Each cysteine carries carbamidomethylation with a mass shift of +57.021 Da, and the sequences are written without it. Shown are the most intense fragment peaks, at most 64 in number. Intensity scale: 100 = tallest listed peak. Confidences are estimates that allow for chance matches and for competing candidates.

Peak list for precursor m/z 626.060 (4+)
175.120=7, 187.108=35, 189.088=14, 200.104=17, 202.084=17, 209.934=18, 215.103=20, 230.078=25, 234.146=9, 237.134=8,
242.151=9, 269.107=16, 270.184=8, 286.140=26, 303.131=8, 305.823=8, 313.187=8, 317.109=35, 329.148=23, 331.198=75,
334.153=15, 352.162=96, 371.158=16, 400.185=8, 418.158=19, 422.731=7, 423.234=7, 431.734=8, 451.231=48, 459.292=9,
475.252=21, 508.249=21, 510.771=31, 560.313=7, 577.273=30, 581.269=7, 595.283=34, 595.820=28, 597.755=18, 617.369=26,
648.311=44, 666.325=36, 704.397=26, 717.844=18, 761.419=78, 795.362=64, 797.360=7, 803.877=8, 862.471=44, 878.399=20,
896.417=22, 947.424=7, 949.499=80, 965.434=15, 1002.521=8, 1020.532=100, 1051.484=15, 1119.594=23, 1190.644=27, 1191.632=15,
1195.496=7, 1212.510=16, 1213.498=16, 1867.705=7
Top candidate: DVHVGSAETSNDVAVASTGSGTKPSK
Match confidence: 99%
Mods: none
Elemental formula: C102H169N31O42
Intensity explained: 88%
Cleavages seen: 20 of 25
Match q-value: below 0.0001
Source protein: Uncharacterized protein (BN1205_100740, B9PJ63)
Location: 85-110
Organism: Toxoplasma gondii
Neutral mass: 2500.211 Da
Residues the ladder does not order: D1-V2, S10-D12, G21-T22, S25-K26
Peak annotations: 1020.532 y11, 352.162 b3, 949.499 y10, 761.419 y8, 331.198 y3, 795.362 b8, 451.231 b4, 862.471 y9, 648.311 b7-H2O, 666.325 b7, 187.108 a2, 317.109 internal SND, 595.283 b6, 510.771 y11++, 577.273 b6-H2O, 595.820 y13++, 1190.644 y13, 286.140 internal DVA, 617.369 y6, 704.397 y7, 230.078 internal ND, 1119.594 y12, 329.148 internal NDV, 896.417 b9, 508.249 b5, 475.252 y10++, 215.103 b2, 878.399 b9-H2O, 418.158 internal TSND, 597.755 b12-H2O++, 202.084 internal SN, 1212.510 b12, 334.153 b3-H2O, 965.434 b10-H2O, 189.088 internal TS, 242.151 internal AVA, 234.146 y2, 459.292 y4, 431.734 y9++, 1002.521 y11-H2O, 303.131 internal TSN, 237.134 internal VH, 313.187 y3-H2O, 400.185 internal NDVA, 270.184 internal VAV, 423.234 a4, 422.731 y9-H2O++, 1195.496 b12-NH3, 560.313 y12++

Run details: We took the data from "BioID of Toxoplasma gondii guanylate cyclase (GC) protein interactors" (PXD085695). Sampled organism(s): Toxoplasma gondii RH. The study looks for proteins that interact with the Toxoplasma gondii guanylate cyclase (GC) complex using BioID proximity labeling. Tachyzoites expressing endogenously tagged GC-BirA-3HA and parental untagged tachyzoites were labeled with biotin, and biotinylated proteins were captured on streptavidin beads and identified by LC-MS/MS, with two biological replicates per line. Experimental condition: strain: RH; material: tachyzoites (purified from human foreskin fibroblasts); treatment: biotin 160 µM; time: 18 h; medium: D10 medium on human foreskin fibroblasts; extract: streptavidin pull-down of biotinylated proteins, on-bead trypsin digest. Protease used: trypsin. The instrument in this experiment was Q Exactive.